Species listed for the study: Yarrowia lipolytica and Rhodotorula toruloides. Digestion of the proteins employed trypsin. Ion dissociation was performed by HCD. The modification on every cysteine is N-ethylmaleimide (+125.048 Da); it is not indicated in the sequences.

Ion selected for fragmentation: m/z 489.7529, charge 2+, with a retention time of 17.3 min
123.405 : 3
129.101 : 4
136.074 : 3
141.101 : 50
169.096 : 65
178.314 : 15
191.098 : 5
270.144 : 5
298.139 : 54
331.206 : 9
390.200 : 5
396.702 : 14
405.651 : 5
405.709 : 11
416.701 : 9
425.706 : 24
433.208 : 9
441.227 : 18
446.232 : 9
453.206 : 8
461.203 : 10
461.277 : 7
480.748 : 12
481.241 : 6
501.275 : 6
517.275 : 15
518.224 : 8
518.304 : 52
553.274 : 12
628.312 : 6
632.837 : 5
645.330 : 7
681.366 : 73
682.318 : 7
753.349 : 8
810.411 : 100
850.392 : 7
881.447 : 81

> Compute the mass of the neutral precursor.
977.491 Da, where the mass equals 2 times (m/z − 1.00728).

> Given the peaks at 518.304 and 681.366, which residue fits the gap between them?
The two peaks differ by 163.062; this matches tyrosine (Y), residue mass 163.063.

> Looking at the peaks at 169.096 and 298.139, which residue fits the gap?
Between the peaks lies a gap of 129.043, matching glutamate (E), for which the residue mass is 129.043.

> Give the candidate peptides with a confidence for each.
PAEYGGTRK
Assignment confidence: secure
Competing matches: none

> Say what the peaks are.
810.41 y7 | 881.45 y8 | 681.37 y6 | 169.10 b2 | 298.14 b3 | 518.30 y5 | 141.10 a2 | 441.23 y8++ | 396.70 y7-H2O++ | 480.75 precursor-H2O++ | 405.71 y7++ | 461.20 b4 | 433.21 a4 | 416.70 b8++ | 518.22 b5 | 501.28 y5-NH3 | 481.24 precursor-NH3++ | 270.14 a3 | 129.10 y1-H2O | 136.07 Imm-Y

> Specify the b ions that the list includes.
b2, b3, b4, b5 and b8.

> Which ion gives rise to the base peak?
The identity of the m/z 810.411 peak is y7: the last 7 residues (EYGGTRK), charge 1+.

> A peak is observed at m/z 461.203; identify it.
The identity of the m/z 461.203 peak is b4: the first 4 residues (PAEY), charge 1+.

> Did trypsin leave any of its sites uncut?
1, located after R8.